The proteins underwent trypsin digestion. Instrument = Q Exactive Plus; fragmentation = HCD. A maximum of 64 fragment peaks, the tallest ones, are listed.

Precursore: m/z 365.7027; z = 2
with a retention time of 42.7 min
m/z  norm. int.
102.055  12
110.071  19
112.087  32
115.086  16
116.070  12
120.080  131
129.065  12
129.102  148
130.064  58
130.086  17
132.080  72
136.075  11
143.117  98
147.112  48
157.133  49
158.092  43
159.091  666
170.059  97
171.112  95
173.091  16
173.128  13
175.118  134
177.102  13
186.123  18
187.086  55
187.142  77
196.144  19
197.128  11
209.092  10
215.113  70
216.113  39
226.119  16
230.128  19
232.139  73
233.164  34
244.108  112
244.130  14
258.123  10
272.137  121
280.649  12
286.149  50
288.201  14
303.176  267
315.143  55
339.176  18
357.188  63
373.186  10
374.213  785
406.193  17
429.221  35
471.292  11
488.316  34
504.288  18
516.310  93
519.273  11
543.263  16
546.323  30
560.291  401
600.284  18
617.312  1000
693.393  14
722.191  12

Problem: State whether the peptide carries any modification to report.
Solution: No, nothing to report.

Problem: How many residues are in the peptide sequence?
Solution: Residue count: 7.

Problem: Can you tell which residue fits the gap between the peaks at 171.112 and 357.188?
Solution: The gap equals 186.076 and corresponds to tryptophan (W), which has a residue mass of 186.079.

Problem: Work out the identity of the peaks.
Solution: 175.118 y1 +R | 232.139 y2 +G | 303.176 y3 +A | 374.213 y4 +A | 560.291 y5 +W | 280.649 y5^2 | 617.312 y6 +G | 171.112 b2 +LG | 357.188 b3 +W | 158.092 y1-17 | 215.113 y2-17 | 286.149 y3-17 | 543.263 y5-17 | 272.137 y5-17^2 | 600.284 y6-17 | 339.176 b3-18 | 143.117 a2 | 129.065 int(AG) | 216.113 int(GW-28) | 230.128 int(WA-28) | 244.108 int(GW) | 258.123 int(WA) | 315.143 int(GWA) | 112.087 immonium R-17 | 159.091 immonium W

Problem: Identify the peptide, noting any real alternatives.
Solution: LGWAAGR
Confidence: high

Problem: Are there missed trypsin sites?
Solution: It has none.

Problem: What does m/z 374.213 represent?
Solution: Peak at m/z 374.213, assigned y4: the last 4 residues (AAGR), charge 1+.

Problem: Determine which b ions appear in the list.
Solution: b2 and b3.